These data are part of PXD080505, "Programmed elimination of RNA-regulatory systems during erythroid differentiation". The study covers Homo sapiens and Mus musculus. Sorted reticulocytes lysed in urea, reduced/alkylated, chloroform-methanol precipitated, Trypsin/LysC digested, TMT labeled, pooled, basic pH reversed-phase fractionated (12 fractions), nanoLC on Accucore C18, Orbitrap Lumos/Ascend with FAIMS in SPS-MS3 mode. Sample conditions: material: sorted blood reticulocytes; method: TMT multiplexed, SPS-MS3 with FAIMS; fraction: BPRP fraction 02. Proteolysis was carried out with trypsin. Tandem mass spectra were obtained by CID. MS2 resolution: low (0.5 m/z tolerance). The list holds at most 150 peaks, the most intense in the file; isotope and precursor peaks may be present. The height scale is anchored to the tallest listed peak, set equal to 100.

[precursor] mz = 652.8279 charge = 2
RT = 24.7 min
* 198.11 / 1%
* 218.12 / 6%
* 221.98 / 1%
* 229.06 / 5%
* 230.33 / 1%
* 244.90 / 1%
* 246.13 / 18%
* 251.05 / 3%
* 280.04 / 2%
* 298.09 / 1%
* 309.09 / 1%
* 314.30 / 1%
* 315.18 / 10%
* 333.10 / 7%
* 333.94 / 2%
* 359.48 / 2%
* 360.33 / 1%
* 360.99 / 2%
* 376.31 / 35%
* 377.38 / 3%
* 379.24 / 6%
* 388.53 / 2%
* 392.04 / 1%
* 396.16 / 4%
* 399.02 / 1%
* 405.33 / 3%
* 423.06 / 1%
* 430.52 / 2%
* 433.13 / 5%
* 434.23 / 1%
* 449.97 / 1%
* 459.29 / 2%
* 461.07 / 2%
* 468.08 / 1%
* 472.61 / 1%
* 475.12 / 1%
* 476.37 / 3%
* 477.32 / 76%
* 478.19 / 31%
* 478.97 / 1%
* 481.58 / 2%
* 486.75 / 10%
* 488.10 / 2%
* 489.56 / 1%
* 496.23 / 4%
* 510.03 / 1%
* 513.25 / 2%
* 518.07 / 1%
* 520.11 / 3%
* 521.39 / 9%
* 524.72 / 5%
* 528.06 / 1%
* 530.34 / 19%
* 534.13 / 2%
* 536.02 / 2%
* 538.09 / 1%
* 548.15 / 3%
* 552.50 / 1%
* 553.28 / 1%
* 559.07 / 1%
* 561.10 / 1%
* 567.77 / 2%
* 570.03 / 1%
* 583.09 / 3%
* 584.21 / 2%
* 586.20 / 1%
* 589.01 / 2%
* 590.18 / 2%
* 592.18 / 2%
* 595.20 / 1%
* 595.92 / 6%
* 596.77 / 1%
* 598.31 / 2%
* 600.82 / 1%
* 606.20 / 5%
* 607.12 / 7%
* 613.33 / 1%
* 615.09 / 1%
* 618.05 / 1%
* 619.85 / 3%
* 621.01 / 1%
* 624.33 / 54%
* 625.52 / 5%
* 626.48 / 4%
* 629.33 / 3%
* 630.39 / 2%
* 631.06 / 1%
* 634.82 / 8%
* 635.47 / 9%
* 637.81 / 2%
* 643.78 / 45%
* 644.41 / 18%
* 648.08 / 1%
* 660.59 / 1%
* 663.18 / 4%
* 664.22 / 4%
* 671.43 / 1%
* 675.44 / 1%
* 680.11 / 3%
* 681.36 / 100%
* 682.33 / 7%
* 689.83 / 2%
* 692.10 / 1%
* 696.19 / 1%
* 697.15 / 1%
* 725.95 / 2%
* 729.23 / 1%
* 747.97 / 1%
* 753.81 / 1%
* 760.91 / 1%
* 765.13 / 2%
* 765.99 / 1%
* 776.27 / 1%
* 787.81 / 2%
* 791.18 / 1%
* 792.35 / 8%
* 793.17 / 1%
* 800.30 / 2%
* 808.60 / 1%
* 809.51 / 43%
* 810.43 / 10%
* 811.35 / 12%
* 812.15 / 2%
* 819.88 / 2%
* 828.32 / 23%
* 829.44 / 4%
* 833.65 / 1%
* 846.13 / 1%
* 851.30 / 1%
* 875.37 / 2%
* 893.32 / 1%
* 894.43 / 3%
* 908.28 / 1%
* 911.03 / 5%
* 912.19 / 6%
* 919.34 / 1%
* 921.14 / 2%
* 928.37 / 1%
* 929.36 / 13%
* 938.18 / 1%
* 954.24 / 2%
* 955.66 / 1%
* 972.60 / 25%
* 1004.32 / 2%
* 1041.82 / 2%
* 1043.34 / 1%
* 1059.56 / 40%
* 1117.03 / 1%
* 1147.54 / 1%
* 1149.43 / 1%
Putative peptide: NMSYQGFTK[+229.1629] (very high)
Modifications: a TMT 6/10/11-plex tag on K9 | Elemental formula: C55[13C]4H90N13[15N]O17S | Share of listed intensity explained: 74% | Bonds covered: 7 of 8 | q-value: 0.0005
Interpreted peaks: a2 218.12, b2-NH3 229.06, b2 246.13, b3-H2O 315.18, b3 333.10, y1 376.31, y1 M+1 377.38, y5++ 405.33, y2 477.32, y2 M+1 478.19, y6++ 486.75, b4 496.23, y7-H2O++ 521.39, y7++ 530.34, y8++ 595.92, b5-H2O 606.20, b5-NH3 607.12, y3 or b5 624.33, precursor-H2O++ 643.78, b6-H2O 663.18, y4 681.36, y4 M+1 682.33, y5-NH3 792.35, y5-NH3 M+1 793.17, y5 809.51, y5 M+1 810.43, b7-NH3 811.35, b7 828.32, b7 M+1 829.44, b8 929.36, y6 972.60, y7 1059.56